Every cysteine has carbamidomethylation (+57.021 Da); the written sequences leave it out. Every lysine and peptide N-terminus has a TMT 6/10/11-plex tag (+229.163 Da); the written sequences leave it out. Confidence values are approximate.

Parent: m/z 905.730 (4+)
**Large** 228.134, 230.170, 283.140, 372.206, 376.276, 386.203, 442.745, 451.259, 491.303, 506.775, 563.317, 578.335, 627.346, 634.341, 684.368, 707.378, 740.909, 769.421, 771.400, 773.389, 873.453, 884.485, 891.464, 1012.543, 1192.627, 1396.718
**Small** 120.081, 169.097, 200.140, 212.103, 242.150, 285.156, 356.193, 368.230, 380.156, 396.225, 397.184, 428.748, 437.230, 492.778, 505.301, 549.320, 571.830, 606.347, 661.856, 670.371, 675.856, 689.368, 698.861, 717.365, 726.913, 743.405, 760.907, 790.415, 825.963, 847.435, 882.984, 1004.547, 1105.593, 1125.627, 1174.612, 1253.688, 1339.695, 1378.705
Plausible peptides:
- FQEHLQLQNLGINPANIGFSTLTM(ox)ESDK 0.99
Modifications: oxidation on M24; Molecular formula: C154[13C]8H257N39[15N]2O50S; Monoisotopic mass: 3618.8758 Da; Source protein: Clathrin heavy chain 1 (CLTC, Q00610); Position in protein: 9-36; Taxon: Homo sapiens; Observed mass: 3618.891 Da; Order not fixed by the main ion series: F1-Q2, P14-M24
Ion assignments: 376.276 = y1; 491.303 = y2; 578.335 = y3; 707.378 = y4; 505.301 = b2; 634.341 = b3; 771.400 = b4; 386.203 = b4++; 884.485 = b5; 442.745 = b5++; 1012.543 = b6; 506.775 = b6++; 1125.627 = b7; 563.317 = b7++; 1253.688 = b8; 627.346 = b8++; 684.368 = b9++; 740.909 = b10++; 769.421 = b11++; 825.963 = b12++; 882.984 = b13++; 689.368 = y4-H2O; 790.415 = y5-CH4SO; 891.464 = y6-CH4SO; 1004.547 = y7-CH4SO; 1105.593 = y8-CH4SO; 1192.627 = y9-CH4SO; 1339.695 = y10-CH4SO; 1396.718 = y11-CH4SO; 675.856 = b9-NH3++; 760.907 = b11-NH3++; 606.347 = a3; 743.405 = a4; 169.097 = PA internal; 200.140 = NL-CO internal; 212.103 = NP internal; 228.134 = NL internal; 242.150 = LQ internal; 283.140 = NPA internal; 285.156 = NLG internal; 356.193 = LQN internal; 396.225 = INPA internal; 397.184 = NPAN internal; 120.081 = imm(F); 230.170 = tag ion

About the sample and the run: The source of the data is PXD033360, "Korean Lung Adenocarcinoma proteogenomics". Sample origin: Homo sapiens. Recorded for this sample: material: lung tissue; clinical group: never-smoker lung adenocarcinoma without EGFR or ALK alteration; extract: tryptic peptides, high-pH reversed-phase fraction, global proteome; fraction: 13. The protease here was trypsin. The fragmentation method was HCD, and the measurements were made on Q Exactive.